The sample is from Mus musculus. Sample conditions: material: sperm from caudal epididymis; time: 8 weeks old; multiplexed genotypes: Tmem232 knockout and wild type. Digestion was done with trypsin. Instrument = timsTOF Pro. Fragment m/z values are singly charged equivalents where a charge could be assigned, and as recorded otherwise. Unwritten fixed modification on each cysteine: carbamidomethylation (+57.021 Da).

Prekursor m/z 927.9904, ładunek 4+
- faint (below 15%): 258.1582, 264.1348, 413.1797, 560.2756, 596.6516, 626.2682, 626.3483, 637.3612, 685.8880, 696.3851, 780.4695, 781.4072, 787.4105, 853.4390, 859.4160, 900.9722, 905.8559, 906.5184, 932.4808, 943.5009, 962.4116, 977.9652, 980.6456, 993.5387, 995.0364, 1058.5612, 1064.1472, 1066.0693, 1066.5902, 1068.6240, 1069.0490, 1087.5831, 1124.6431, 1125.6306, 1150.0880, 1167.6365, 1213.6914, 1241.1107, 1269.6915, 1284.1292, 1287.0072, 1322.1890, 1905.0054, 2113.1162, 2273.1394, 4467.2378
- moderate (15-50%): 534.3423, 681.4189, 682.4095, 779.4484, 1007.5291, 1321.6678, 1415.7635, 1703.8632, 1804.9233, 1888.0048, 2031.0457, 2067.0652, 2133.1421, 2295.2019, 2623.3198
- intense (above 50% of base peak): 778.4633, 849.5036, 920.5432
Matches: {"NLPFSVENKWRLLAMMTVYFGSGFAAPFFIVR": "90%"}
Modified residues: none | Calculated monoisotopic mass: 3707.9149 Da | Backbone bonds with an ion: 10 of 31 | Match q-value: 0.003 | Source protein: Cytochrome c oxidase subunit 7C, mitochondrial (Cox7c, P17665) | Protein's organism: Mus musculus | Precursor neutral mass: 3707.932 Da | Order taken from the database: N1-E7, N8-V18, F20-S22, F29-R32
Identified fragments:
* 534.3423 = y4
* 560.2756 = PFSVE internal
* 681.4189 = y5
* 778.4633 = y6
* 781.4072 = y14-NH3++
* 787.4105 = b7
* 849.5036 = y7
* 920.5432 = y8
* 1007.5291 = b17-H2O++
* 1066.0693 = b18++
* 1124.6431 = y10
* 1241.1107 = b21-NH3++
* 1284.1292 = b22-H2O++
* 1321.6678 = b23++
* 1415.7635 = y13
* 2113.1162 = b18-H2O